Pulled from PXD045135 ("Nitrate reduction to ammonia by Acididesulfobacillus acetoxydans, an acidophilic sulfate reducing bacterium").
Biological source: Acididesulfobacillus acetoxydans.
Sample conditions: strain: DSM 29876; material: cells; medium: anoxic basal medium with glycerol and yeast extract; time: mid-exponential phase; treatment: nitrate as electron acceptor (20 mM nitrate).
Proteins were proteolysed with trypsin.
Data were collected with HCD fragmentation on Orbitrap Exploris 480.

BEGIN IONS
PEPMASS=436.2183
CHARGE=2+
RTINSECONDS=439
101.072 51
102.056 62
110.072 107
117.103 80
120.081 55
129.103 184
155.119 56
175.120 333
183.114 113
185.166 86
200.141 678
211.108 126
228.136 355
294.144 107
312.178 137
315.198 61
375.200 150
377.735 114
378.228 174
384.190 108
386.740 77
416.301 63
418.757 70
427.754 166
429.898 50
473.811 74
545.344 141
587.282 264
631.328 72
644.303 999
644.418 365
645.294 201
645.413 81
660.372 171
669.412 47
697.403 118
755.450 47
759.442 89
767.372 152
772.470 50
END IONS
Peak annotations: [(175.120, "y1"), (375.200, "y3"), (587.282, "y5"), (294.144, "y5++"), (644.303, "y6"), (228.136, "b2"), (211.108, "b2-NH3"), (200.141, "a2"), (102.056, "imm(E)")]
Proposed peptides:
1) NLGPDAER (confidence 0.99)
Molecular formula: C35H58N12O14
Theoretical neutral mass: 870.4195 Da
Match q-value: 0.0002
Organism: Acididesulfobacillus acetoxydans
Stretches of unproven order: N1-L2, P4-D5, A6-E7